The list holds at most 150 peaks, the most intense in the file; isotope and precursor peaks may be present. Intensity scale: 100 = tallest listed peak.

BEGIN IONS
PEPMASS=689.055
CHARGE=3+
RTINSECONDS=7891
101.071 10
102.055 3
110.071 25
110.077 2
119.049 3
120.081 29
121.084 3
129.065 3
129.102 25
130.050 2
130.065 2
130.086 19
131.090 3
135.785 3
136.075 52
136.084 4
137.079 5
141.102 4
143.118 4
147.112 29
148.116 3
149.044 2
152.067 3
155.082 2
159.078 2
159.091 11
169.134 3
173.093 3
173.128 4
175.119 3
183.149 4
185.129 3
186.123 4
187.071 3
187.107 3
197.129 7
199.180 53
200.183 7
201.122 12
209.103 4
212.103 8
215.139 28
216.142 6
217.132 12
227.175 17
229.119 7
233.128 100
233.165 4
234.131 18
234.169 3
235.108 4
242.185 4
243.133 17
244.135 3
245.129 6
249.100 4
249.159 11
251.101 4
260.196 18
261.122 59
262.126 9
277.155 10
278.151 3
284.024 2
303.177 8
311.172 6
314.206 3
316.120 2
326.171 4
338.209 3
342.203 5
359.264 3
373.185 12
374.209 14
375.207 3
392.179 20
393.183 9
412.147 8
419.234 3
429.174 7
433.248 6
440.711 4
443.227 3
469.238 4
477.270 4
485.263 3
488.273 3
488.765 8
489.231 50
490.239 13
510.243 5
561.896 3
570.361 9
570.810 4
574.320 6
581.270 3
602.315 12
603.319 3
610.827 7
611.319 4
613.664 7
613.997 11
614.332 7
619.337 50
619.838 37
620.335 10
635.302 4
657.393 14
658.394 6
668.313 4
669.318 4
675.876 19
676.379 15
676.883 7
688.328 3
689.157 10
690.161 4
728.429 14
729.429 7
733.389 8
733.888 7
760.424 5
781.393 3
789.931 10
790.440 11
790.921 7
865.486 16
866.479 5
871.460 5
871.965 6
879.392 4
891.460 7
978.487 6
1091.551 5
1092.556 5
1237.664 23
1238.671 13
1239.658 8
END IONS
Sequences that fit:
1) LLPYLDIPFQHASPNVLK [high, 99%]
PTMs: none
Explained intensity: 58%
Backbone bonds with an ion: 14 of 17
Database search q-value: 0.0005
Precursor neutral mass: 2064.143 Da
Stretches of unproven order: F9-Q10, P14-N15
Ions assigned:
- 101.07: Imm-Q
- 110.07: Imm-H
- 120.08: Imm-F
- 121.08: Imm-F M+1
- 129.10: y1-H2O
- 130.09: y1-NH3
- 131.09: y1-NH3 M+1
- 136.08: Imm-Y
- 137.08: Imm-Y M+1
- 147.11: y1
- 148.12: y1 M+1
- 199.18: a2
- 200.18: a2 M+1
- 227.18: b2
- 242.19: y2-H2O
- 260.20: y2
- 311.17: int(PNV)
- 326.17: int(DIP)
- 342.20: int(LDI)
- 359.26: y3
- 373.19: int(PFQ)
- 374.21: int(LPY)
- 392.18: int(YLD)
- 393.18: int(YLD) M+1
- 433.25: y8++
- 488.27: y9-H2O++
- 488.77: y9-NH3++
- 489.23: int(PYLD)
- 490.24: int(PYLD) M+1
- 510.24: int(PFQH)
- 570.36: y5
- 570.81: y10++
- 602.32: int(PYLDI)
- 603.32: int(PYLDI) M+1
- 610.83: y11-NH3++
- 613.66: y16+++
- 614.00: y16+++ M+1
- 614.33: y16+++ M+2
- 619.34: y11++
- 619.84: y11++ M+1
- 620.34: y11++ M+2
- 657.39: y6
- 658.39: y6 M+1
- 668.31: int(PFQHAS)
- 669.32: int(PFQHAS) M+1
- 675.88: y12++
- 676.38: y12++ M+1
- 676.88: y12++ M+2
- 728.43: y7
- 729.43: y7 M+1
- 733.39: y13++
- 733.89: y13++ M+1
- 789.93: y14++
- 790.44: y14++ M+1
- 865.49: y8
- 871.46: y15++
- 871.97: y15++ M+1
- 1237.66: y11
- 1238.67: y11 M+1

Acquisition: The digestion used trypsin. Peptides were fragmented with HCD and the spectra were recorded on Q Exactive.